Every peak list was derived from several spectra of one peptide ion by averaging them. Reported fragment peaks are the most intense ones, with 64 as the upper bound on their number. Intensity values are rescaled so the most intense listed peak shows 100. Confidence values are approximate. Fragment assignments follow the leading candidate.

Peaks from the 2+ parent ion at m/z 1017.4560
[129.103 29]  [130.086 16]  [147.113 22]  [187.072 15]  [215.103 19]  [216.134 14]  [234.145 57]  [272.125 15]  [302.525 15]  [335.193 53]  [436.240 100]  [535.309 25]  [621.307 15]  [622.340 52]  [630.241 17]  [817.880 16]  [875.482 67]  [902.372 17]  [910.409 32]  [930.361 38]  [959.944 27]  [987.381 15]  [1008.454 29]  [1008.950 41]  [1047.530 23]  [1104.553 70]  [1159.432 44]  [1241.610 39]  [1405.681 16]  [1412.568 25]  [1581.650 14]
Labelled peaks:
m/z 436.240: y4
m/z 1104.553: y12
m/z 875.482: y9
m/z 234.145: y2
m/z 335.193: y3
m/z 622.340: y6
m/z 1159.432: b11
m/z 1008.950: parent-NH3^2
m/z 1241.610: y13
m/z 930.361: b8
m/z 910.409: y18^2
m/z 1008.454: parent-H2O^2
m/z 129.103: y1-H2O
m/z 959.944: y19^2
m/z 1412.568: b14
m/z 535.309: y5
m/z 1047.530: y11
m/z 147.113: y1
m/z 215.103: b2
m/z 902.372: a8
m/z 630.241: b6
m/z 130.086: y1-NH3
m/z 187.072: GE internal
m/z 987.381: b9
m/z 621.307: y13^2
m/z 272.125: b3
m/z 216.134: y2-H2O
m/z 1581.650: b16-NH3
Hits:
* DVGENDYHGGDGPVSVTTSK (prob. 99%)
Elemental formula: C84H128N24O35 | Calculated mass: 2032.8974 Da | Stretches of unproven order: E4-D6, G10-D11, G12-V14

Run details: Sample from Escherichia coli. Fragmentation mode: HCD.